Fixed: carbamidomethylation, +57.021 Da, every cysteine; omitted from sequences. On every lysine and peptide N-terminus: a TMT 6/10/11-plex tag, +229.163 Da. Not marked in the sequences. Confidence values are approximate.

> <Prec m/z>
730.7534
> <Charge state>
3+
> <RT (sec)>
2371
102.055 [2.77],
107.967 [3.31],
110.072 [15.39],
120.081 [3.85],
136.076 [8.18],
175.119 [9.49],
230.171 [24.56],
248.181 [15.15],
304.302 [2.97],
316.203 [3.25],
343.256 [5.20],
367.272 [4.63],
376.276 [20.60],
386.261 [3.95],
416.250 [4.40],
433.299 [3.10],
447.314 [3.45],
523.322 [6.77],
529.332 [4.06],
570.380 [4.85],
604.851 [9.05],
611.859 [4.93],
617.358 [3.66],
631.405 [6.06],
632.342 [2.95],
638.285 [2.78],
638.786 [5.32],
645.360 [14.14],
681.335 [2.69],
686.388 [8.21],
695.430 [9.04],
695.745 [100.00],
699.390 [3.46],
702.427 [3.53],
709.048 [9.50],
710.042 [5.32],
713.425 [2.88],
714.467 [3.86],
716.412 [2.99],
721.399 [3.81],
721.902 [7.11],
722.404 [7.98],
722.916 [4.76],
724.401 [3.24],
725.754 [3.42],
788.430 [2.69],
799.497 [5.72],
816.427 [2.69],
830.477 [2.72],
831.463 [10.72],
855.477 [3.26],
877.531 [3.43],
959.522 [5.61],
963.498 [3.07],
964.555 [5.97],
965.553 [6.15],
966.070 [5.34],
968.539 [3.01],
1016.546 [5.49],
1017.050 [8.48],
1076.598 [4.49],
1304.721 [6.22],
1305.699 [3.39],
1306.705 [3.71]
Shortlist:
1) WLPVQDSGTEDKK	90%
PTMs: only the fixed ones | Calculated monoisotopic mass: 2189.2301 Da | Precursor mass error: +3.8 ppm | Matched intensity: 18% | Bonds covered: 5 of 12 | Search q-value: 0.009 | Protein match: Signal peptidase complex subunit 1 (Spcs1, D3ZFK5) | Location: 137-149 | Species: Rattus norvegicus | Stretches of unproven order: P3-D6, S7-D11
Peak assignments: whole tag 230.171, y1 376.276, y11++ 831.463, y7++ 611.859, y2++ 367.272, b1 416.250, b2 529.332, y9-H2O++ 724.401, b6 968.539, Imm-E 102.055

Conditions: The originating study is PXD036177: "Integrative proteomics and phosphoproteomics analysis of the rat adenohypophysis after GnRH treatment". Species: Rattus norvegicus. The sample: material: adenohypophysis; multiplexed conditions: negative control and GnRH (gonadorelin) treated. Digestion was done with trypsin. The measurements used Q Exactive HF as the mass spectrometer and HCD for fragmentation.